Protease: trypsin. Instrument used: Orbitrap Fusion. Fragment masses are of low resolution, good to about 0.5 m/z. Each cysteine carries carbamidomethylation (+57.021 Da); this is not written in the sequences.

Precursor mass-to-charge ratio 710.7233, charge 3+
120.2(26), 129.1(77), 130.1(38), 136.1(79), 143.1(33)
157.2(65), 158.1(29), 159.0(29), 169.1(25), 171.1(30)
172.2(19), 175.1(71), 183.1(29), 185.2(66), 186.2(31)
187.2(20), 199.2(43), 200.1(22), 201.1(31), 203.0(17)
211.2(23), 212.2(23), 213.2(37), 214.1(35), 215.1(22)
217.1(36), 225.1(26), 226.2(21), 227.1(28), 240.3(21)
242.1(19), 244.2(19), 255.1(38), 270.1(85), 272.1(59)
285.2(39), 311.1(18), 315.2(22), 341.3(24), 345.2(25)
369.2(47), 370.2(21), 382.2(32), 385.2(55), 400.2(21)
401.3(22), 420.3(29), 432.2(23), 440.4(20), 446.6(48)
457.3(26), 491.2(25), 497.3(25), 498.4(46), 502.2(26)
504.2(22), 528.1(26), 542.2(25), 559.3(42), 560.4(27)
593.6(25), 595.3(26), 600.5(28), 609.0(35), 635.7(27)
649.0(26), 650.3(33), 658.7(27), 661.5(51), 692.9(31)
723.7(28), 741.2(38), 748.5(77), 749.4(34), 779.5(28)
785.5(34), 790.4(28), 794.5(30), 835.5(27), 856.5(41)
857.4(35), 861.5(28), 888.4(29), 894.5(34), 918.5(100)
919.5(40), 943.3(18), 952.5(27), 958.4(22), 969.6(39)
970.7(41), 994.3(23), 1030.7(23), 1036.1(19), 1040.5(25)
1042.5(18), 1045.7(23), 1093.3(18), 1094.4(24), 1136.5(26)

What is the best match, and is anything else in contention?
AAGINNGLTASELGLSYLLPR
ID confidence: confident
Next best: n/a

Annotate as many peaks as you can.
imm Y: 136.1
b2: 143.1
y1: 175.1
y2: 272.1
y3: 385.2
y4: 498.4
y5: 661.5
y6: 748.5
y6+i: 749.4
y7: 861.5
y8: 918.5
y8+i: 919.5
b11-H2O: 952.5
b20-H2O²⁺: 969.6

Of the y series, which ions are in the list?
y1, y2, y3, y4, y5, y6, y7 and y8.